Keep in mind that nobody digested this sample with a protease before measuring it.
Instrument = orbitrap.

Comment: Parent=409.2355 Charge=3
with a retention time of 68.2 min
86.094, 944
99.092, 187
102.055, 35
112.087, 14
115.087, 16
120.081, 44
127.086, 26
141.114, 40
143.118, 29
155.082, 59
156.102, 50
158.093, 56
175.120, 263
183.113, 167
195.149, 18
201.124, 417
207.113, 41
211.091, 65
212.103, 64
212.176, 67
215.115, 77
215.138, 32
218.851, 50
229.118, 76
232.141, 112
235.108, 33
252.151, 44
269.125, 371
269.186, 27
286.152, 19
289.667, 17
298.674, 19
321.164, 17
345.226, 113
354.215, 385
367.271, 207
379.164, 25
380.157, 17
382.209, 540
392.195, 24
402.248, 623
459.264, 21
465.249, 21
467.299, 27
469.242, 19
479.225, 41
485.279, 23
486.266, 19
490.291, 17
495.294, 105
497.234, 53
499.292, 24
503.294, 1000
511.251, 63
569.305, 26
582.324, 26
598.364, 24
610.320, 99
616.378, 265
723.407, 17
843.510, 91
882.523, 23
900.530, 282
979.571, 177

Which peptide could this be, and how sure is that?
EVPGGGIITGIGR (99%)

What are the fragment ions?
y5 at 503.294; y4 at 402.248; internal PGGGI at 382.209; a2 at 201.124; internal PGGG at 269.125; y10 at 900.530; y6 at 616.378; y1 at 175.120; y11-H2O at 979.571; y3 at 345.226; y2 at 232.141; internal PGGGII at 495.294; b7 at 610.320; y9 at 843.510; y2-NH3 at 215.115; b2 at 229.118; internal PGG at 212.103; internal PG at 155.082; y1-NH3 at 158.093; b6 at 497.234; y5^2+ at 252.151; b6-H2O at 479.225; a1 at 102.055; internal IT at 215.138; a7 at 582.324; internal PG-CO at 127.086; y6-H2O at 598.364; y11^2+ at 499.292; y10-H2O at 882.523; y5-H2O at 485.279; a6 at 469.242; y5-NH3 at 486.266; y11-H2O^2+ at 490.291; b8 at 723.407; Imm-R-NH3 at 112.087

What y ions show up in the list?
y1, y2, y3, y4, y5, y6, y9, y10 and y11.

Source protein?
Methylcrotonoyl-CoA carboxylase beta chain, mitochondrial (MCCC2, Q9HCC0), residues 113 to 125.

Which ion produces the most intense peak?
m/z 503.294 = y5; the last 5 residues (TGIGR), charge 1+.